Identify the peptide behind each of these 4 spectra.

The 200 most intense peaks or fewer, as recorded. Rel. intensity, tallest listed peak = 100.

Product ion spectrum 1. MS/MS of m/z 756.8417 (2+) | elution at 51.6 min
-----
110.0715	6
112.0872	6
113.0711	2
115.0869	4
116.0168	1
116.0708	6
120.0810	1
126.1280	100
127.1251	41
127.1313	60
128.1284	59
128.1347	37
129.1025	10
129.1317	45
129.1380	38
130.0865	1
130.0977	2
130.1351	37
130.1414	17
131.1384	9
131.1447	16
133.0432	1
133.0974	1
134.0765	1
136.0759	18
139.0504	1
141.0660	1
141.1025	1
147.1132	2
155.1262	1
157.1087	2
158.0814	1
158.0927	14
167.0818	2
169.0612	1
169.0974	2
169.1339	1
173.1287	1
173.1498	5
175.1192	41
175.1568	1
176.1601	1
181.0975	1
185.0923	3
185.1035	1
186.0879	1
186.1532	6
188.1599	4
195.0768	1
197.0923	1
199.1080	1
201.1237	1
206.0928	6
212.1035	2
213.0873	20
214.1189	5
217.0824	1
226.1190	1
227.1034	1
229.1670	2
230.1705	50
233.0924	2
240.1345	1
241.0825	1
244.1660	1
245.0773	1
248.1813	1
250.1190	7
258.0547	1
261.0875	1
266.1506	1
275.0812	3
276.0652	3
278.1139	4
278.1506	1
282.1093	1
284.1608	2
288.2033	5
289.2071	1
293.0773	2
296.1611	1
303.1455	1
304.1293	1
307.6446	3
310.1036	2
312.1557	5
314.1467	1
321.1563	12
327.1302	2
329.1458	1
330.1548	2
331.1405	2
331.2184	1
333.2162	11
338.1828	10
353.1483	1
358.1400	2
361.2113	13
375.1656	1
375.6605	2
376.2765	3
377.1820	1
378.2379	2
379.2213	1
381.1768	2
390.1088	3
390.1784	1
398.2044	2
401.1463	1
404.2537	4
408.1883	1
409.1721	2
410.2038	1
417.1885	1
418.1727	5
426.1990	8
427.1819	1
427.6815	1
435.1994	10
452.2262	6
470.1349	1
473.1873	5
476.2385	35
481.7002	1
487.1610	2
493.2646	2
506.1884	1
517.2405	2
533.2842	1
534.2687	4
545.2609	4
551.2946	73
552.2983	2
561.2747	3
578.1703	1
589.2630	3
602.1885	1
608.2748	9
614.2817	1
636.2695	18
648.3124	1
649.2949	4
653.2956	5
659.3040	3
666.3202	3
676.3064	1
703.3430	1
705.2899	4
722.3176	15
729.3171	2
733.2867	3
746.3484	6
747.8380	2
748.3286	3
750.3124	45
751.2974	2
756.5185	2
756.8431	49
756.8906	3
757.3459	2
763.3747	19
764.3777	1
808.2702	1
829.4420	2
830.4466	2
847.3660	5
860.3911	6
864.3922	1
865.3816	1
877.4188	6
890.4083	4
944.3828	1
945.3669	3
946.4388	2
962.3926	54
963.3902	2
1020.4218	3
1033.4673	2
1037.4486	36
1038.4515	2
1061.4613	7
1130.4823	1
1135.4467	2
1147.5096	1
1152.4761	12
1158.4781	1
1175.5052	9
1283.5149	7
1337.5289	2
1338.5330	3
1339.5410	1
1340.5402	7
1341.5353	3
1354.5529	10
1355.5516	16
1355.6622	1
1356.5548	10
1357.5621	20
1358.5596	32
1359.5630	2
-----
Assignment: [TMT6plex]-MDC[Carbamidomethyl]NPDVNYR
P(correct): 99%
Elemental formula: C59[13C]4H98N17[15N]O21S2
Bonds covered: 9 of 9
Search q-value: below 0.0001
From protein: LD23647p (Dmel\CG5787, Q9VK59)
Observed mass: 1511.669 Da
Peak identities: 112.0872 = Imm-R-NH3, 126.1280 = reporter ion, 127.1251 = reporter ion, 127.1313 = reporter ion, 128.1284 = reporter ion, 128.1347 = reporter ion, 129.1317 = reporter ion, 129.1380 = reporter ion, 130.1351 = reporter ion, 130.1414 = reporter ion, 131.1384 = reporter ion, 131.1447 = reporter ion, 133.0432 = Imm-C(cam), 136.0759 = Imm-Y, 157.1087 = y1-H2O, 158.0927 = y1-NH3, 175.1192 = y1, 185.0923 = int PD-CO, 212.1035 = int NP, 213.0873 = int PD, 214.1189 = int VN, 230.1705 = tag ion, 250.1190 = int NY-CO, 275.0812 = int C[Carbamidomethyl]N, 276.0652 = int DC[Carbamidomethyl], 278.1139 = int NY, 312.1557 = int PDV, 321.1563 = y2-NH3, 327.1302 = int NPD, 329.1458 = int DVN, 333.2162 = a1, 338.1828 = y2, 361.2113 = b1, 377.1820 = int VNY, 390.1088 = int DC[Carbamidomethyl]N, 426.1990 = int NPDV, 435.1994 = y3-NH3, 452.2262 = y3, 476.2385 = b2, 487.1610 = int DC[Carbamidomethyl]NP, 533.2842 = y4-H2O, 534.2687 = y4-NH3, 551.2946 = y4, 552.2983 = y4 iso1, 589.2630 = int PDVNY, 608.2748 = a3, 636.2695 = b3, 648.3124 = y5-H2O, 649.2949 = y5-NH3, 666.3202 = y5, 722.3176 = a4, 733.2867 = b4-NH3, 746.3484 = y6-NH3, 747.8380 = parent-H2O^2, 748.3286 = parent-NH3^2, 750.3124 = b4, 756.8431 = parent^2, 757.3459 = parent^2 iso1, 763.3747 = y6, 764.3777 = y6 iso1, 847.3660 = b5, 860.3911 = y7-NH3, 877.4188 = y7, 944.3828 = b6-H2O, 945.3669 = b6-NH3, 962.3926 = b6, 963.3902 = b6 iso1, 1020.4218 = y8-NH3, 1033.4673 = a7, 1037.4486 = y8, 1038.4515 = y8 iso1, 1061.4613 = b7, 1135.4467 = y9-NH3, 1147.5096 = a8, 1152.4761 = y9, 1158.4781 = b8-NH3, 1175.5052 = b8

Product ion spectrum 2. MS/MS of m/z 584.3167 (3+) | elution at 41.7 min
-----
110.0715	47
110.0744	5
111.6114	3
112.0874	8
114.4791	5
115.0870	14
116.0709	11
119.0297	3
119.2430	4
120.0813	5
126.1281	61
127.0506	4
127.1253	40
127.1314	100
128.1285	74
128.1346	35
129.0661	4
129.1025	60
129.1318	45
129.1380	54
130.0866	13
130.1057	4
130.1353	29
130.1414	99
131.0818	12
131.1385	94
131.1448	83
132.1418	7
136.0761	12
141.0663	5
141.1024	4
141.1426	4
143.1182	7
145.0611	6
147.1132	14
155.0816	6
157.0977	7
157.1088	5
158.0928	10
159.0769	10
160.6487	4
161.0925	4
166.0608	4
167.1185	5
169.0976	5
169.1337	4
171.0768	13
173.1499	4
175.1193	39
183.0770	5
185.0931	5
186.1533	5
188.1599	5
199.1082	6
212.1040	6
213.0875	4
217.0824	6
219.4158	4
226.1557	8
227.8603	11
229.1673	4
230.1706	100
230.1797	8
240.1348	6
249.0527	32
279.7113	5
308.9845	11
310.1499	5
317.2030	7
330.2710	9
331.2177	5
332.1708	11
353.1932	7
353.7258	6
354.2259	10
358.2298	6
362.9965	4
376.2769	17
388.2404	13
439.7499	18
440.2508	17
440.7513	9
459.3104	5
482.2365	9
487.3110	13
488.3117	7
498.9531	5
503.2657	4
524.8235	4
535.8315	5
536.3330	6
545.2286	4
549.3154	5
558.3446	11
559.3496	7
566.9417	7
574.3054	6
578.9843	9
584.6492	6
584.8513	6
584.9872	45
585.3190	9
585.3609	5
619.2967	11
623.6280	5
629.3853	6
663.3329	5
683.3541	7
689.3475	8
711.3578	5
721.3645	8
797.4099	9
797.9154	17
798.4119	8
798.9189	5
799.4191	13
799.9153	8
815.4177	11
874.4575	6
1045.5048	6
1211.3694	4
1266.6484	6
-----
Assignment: [TMT6plex]-SAVAAEDGDK[TMT6plex]SSR
P(correct): 99%
Elemental formula: C66[13C]8H125N19[15N]2O27
Bonds covered: 8 of 12
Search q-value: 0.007
From protein: EG:100G10.7 protein (Spg7, O76867)
Observed mass: 1749.928 Da
Peak identities: 112.0874 = Imm-R-NH3, 126.1281 = reporter ion, 127.1253 = reporter ion, 127.1314 = reporter ion, 128.1285 = reporter ion, 128.1346 = reporter ion, 129.1318 = reporter ion, 129.1380 = reporter ion, 130.1353 = reporter ion, 130.1414 = reporter ion, 131.1385 = reporter ion, 131.1448 = reporter ion, 132.1418 = reporter ion iso1, 157.1088 = y1-H2O, 158.0928 = y1-NH3, 175.1193 = y1, 230.1706 = tag ion, 317.2030 = b1, 353.7258 = y4^2, 388.2404 = b2, 439.7499 = y6^2, 440.2508 = y6^2 iso1, 440.7513 = y6^2 iso2, 459.3104 = a3, 487.3110 = b3, 488.3117 = b3 iso1, 558.3446 = b4, 559.3496 = b4 iso1, 629.3853 = b5, 1045.5048 = b9

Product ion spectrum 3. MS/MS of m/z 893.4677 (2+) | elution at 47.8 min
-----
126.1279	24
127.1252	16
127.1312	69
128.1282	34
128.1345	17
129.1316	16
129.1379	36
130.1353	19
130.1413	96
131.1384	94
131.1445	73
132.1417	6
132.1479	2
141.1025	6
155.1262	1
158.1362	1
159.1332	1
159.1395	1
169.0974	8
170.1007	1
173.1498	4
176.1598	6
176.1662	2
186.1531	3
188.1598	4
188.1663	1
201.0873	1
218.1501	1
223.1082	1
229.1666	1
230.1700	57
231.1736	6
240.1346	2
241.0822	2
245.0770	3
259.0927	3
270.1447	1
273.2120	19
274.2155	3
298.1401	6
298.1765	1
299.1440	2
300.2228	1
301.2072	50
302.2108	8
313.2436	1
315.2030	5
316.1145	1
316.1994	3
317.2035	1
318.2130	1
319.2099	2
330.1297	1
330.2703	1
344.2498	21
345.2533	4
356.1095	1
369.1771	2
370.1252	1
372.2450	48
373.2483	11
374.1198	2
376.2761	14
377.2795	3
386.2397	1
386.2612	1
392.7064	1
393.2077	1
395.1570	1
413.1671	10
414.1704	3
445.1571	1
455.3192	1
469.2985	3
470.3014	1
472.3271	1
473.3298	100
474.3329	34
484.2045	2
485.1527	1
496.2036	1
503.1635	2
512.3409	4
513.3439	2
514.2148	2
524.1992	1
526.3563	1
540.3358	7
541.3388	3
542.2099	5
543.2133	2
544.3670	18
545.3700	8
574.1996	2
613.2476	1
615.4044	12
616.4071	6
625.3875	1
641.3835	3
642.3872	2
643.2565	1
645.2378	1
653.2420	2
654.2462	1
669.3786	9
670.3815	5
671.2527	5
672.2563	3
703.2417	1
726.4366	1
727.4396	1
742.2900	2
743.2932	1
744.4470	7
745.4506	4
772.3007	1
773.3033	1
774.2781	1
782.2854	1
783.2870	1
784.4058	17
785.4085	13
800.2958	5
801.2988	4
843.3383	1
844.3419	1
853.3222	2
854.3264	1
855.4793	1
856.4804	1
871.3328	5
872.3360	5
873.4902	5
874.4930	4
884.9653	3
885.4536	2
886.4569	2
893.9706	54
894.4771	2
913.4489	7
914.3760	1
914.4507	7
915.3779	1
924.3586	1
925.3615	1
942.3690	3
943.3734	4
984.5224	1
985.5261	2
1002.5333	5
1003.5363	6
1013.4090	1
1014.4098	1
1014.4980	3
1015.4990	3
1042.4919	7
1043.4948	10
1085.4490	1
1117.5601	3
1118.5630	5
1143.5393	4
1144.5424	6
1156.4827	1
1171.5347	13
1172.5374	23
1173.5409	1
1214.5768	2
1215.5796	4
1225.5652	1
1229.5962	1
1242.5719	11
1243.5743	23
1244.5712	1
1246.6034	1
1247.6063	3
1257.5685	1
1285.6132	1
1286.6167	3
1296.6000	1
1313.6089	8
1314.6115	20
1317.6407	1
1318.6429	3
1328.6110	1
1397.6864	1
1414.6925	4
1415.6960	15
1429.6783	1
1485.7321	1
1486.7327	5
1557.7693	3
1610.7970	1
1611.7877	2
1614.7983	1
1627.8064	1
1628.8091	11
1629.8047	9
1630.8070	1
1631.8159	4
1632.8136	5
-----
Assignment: [TMT6plex]-AAPAEDEEEAAPK[TMT6plex]
P(correct): 99%
Elemental formula: C71[13C]8H126N16[15N]2O28
Bonds covered: 12 of 12
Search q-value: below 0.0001
From protein: GM03767p (mRpL12, Q9VSR5)
Observed mass: 1784.921 Da
Peak identities: 126.1279 = reporter ion, 127.1252 = reporter ion, 127.1312 = reporter ion, 128.1282 = reporter ion, 128.1345 = reporter ion, 129.1316 = reporter ion, 129.1379 = reporter ion, 130.1353 = reporter ion, 130.1413 = reporter ion, 131.1384 = reporter ion, 131.1445 = reporter ion, 132.1417 = reporter ion iso1, 132.1479 = reporter ion iso1, 141.1025 = int AP-CO, 169.0974 = int AP, 170.1007 = int AP iso1, 201.0873 = int AE, 230.1700 = tag ion, 231.1736 = tag ion iso1, 240.1346 = int APA, 241.0822 = int EE-H2O, 245.0770 = int ED, 259.0927 = int EE, 273.2120 = a1, 274.2155 = a1 iso1, 298.1401 = int PAE, 299.1440 = int PAE iso1, 301.2072 = b1, 302.2108 = b1 iso1, 316.1145 = int AED, 330.1297 = int EEA, 344.2498 = a2, 345.2533 = a2 iso1, 356.1095 = int EDE-H2O, 369.1771 = int APAE, 372.2450 = b2, 373.2483 = b2 iso1, 374.1198 = int EDE, 376.2761 = y1, 377.2795 = y1 iso1, 413.1671 = int PAED, 414.1704 = int PAED iso1, 445.1571 = int AEDE, 455.3192 = y2-H2O, 469.2985 = b3, 470.3014 = b3 iso1, 473.3298 = y2, 474.3329 = y2 iso1, 503.1635 = int EDEE, 512.3409 = a4, 513.3439 = a4 iso1, 526.3563 = y3-H2O, 540.3358 = b4, 541.3388 = b4 iso1, 542.2099 = int PAEDE, 543.2133 = int PAEDE iso1, 544.3670 = y3, 545.3700 = y3 iso1, 615.4044 = y4, 616.4071 = y4 iso1, 641.3835 = a5, 642.3872 = a5 iso1, 669.3786 = b5, 670.3815 = b5 iso1, 671.2527 = int PAEDEE, 672.2563 = int PAEDEE iso1, 726.4366 = y5-H2O, 727.4396 = y5-H2O iso1, 744.4470 = y5, 745.4506 = y5 iso1, 784.4058 = b6, 785.4085 = b6 iso1, 855.4793 = y6-H2O, 856.4804 = y6-H2O iso1, 873.4902 = y6, 874.4930 = y6 iso1, 885.4536 = a7, 886.4569 = a7 iso1, 913.4489 = b7, 914.4507 = b7 iso1, 984.5224 = y7-H2O, 985.5261 = y7-H2O iso1, 1002.5333 = y7, 1003.5363 = y7 iso1, 1014.4980 = a8, 1015.4990 = a8 iso1, 1042.4919 = b8, 1117.5601 = y8, 1143.5393 = a9, 1171.5347 = b9, 1214.5768 = a10, 1242.5719 = b10, 1246.6034 = y9, 1285.6132 = a11, 1313.6089 = b11, 1317.6407 = y10, 1414.6925 = y11, 1485.7321 = y12

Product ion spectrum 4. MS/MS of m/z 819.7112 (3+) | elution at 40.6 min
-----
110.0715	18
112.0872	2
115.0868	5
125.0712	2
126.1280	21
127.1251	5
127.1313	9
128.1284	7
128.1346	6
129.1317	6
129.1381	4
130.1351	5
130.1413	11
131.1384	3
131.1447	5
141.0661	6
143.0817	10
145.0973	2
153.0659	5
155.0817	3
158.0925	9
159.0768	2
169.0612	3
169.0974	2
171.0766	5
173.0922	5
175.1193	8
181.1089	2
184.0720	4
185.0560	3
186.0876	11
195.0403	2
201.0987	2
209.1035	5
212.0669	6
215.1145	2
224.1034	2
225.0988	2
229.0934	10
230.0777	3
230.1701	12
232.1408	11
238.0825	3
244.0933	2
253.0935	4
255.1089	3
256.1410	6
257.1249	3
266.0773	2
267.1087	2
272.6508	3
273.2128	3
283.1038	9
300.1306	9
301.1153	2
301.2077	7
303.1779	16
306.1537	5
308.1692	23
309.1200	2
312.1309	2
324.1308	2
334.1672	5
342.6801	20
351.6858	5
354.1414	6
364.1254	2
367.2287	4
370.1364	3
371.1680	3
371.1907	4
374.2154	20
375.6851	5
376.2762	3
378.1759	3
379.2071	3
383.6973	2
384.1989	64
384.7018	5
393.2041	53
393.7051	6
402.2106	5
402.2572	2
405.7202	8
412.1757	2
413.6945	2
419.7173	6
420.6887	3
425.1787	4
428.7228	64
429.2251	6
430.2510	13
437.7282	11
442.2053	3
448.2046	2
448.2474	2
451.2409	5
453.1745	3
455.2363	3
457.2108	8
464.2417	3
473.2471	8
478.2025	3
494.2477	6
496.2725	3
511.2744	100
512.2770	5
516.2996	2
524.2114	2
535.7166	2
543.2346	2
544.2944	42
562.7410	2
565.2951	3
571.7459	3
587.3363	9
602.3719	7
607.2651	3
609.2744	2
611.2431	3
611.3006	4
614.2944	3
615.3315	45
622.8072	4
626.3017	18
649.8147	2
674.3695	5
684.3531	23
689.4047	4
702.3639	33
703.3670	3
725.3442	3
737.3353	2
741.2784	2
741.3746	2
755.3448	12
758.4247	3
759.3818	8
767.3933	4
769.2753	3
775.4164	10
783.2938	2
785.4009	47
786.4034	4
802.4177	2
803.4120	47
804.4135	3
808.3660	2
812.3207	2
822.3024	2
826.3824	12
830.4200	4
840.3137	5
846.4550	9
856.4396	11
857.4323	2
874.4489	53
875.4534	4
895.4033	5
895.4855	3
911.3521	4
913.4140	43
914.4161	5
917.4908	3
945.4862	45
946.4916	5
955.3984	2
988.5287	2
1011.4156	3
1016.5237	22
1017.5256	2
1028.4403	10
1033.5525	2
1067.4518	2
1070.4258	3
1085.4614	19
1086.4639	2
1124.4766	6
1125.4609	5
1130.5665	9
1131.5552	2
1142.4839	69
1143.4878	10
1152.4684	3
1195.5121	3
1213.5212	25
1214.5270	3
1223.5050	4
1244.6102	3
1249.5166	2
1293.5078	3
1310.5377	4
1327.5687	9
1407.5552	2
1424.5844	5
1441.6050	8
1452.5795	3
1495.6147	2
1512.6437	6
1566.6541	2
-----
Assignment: [TMT6plex]-AENASTAAANNAGGDSAEDHAAGR
P(correct): 99%
Elemental formula: C93[13C]4H154N33[15N]O41
Bonds covered: 23 of 23
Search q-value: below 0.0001
From protein: Aspartate--tRNA ligase, cytoplasmic (AspRS, Q7K0E6)
Observed mass: 2456.112 Da
Peak identities: 110.0715 = Imm-H, 112.0872 = Imm-R-NH3, 115.0868 = int AA-CO, 126.1280 = reporter ion, 127.1251 = reporter ion, 127.1313 = reporter ion, 128.1284 = reporter ion, 128.1346 = reporter ion, 129.1317 = reporter ion, 129.1381 = reporter ion, 130.1351 = reporter ion, 130.1413 = reporter ion, 131.1384 = reporter ion, 131.1447 = reporter ion, 141.0661 = int AS-H2O, 143.0817 = int AA, 145.0973 = int TA-CO, 155.0817 = int TA-H2O, 158.0925 = y1-NH3, 159.0768 = int AS, 173.0922 = int TA, 175.1193 = y1, 181.1089 = int HA-CO, 186.0876 = int NA, 201.0987 = int NN-CO, 209.1035 = int HA, 215.1145 = y2-NH3, 225.0988 = int DH-CO, 229.0934 = int NN, 230.0777 = int GGD, 230.1701 = tag ion, 232.1408 = y2, 244.0933 = int EN, 253.0935 = int DH, 256.1410 = y5^2, 257.1249 = int AAN, 273.2128 = a1, 300.1306 = int ANN, 301.1153 = int AGGD, 301.2077 = b1, 303.1779 = y3, 324.1308 = int DHA, 371.1680 = int AANN, 374.2154 = y4, 378.1759 = y7^2, 402.2572 = a2, 413.6945 = y8^2, 430.2510 = b2, 448.2046 = y9-H2O^2, 453.1745 = int AEDH, 457.2108 = y9^2, 494.2477 = y5-NH3, 511.2744 = y5, 512.2770 = y5 iso1, 516.2996 = a3, 543.2346 = y11^2, 544.2944 = b3, 562.7410 = y12-H2O^2, 571.7459 = y12^2, 587.3363 = a4, 607.2651 = y13^2, 609.2744 = y6-NH3, 615.3315 = b4, 626.3017 = y6, 674.3695 = a5, 684.3531 = b5-H2O, 702.3639 = b5, 703.3670 = b5 iso1, 737.3353 = y7-H2O, 755.3448 = y7, 775.4164 = a6, 785.4009 = b6-H2O, 786.4034 = b6-H2O iso1, 803.4120 = b6, 804.4135 = b6 iso1, 808.3660 = y8-H2O, 826.3824 = y8, 846.4550 = a7, 856.4396 = b7-H2O, 874.4489 = b7, 875.4534 = b7 iso1, 895.4033 = y9-H2O, 913.4140 = y9, 914.4161 = y9 iso1, 917.4908 = a8, 945.4862 = b8, 946.4916 = b8 iso1, 988.5287 = a9, 1011.4156 = y10-NH3, 1016.5237 = b9, 1017.5256 = b9 iso1, 1028.4403 = y10, 1067.4518 = y11-H2O, 1085.4614 = y11, 1086.4639 = y11 iso1, 1124.4766 = y12-H2O, 1125.4609 = y12-NH3, 1130.5665 = b10, 1142.4839 = y12, 1143.4878 = y12 iso1, 1195.5121 = y13-H2O, 1213.5212 = y13, 1214.5270 = y13 iso1, 1244.6102 = b11, 1310.5377 = y14-NH3, 1327.5687 = y14, 1424.5844 = y15-NH3, 1441.6050 = y15, 1495.6147 = y16-NH3, 1512.6437 = y16, 1566.6541 = y17-NH3

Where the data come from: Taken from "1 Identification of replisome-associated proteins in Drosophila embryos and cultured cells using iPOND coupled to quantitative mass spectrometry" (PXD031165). Origin (species): Drosophila melanogaster. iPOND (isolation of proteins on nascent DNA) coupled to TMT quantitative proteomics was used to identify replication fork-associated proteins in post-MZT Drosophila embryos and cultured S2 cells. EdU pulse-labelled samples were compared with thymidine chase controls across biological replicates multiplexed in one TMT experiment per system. Cleavage enzyme: trypsin. The experiment used HCD for fragmentation.